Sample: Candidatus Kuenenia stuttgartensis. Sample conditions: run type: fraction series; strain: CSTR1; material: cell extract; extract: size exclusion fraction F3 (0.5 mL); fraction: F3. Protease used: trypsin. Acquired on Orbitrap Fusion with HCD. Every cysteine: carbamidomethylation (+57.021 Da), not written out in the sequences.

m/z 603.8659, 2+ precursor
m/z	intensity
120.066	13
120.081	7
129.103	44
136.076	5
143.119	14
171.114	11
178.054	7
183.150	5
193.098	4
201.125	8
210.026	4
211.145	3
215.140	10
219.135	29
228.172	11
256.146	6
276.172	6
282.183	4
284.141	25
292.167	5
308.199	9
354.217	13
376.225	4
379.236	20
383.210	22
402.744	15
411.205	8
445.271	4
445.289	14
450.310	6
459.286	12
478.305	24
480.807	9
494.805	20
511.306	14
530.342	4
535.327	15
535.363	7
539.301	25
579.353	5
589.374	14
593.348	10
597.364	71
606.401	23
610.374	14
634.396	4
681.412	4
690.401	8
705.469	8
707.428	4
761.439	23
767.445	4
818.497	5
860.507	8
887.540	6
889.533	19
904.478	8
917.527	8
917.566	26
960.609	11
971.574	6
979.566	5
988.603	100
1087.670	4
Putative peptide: VKPWVPPLAVT
Confidence in the match: high
PTMs: none
Chemical formula: C60H95N13O13
Precursor error: +0.0 ppm
Protein match: Hypothetical (Diheme) protein (KsCSTR_07890, Q1PZE6)
Species: Kuenenia stuttgartiensis
Measured neutral mass: 1205.717 Da
Cleavage: one end was not made by the enzyme
Assignments: 120.066 [y1], 143.119 [int AV-CO], 171.114 [int AV], 201.125 [y2-H2O], 211.145 [b2-NH3], 219.135 [y2], 228.172 [b2], 256.146 [int PW-CO], 282.183 [int PLA], 284.141 [int PW], 308.199 [b3-NH3], 354.217 [b6++], 379.236 [int PPLA], 383.210 [int PWV], 402.744 [b7++], 459.286 [b8++], 478.305 [int PPLAV], 494.805 [b9++], 511.306 [b4], 579.353 [y6-H2O], 593.348 [b5-NH3], 597.364 [y6], 610.374 [b5], 690.401 [b6-NH3], 707.428 [b6], 917.566 [b8], 960.609 [a9], 971.574 [b9-NH3], 979.566 [y9], 988.603 [b9], 1087.670 [b10]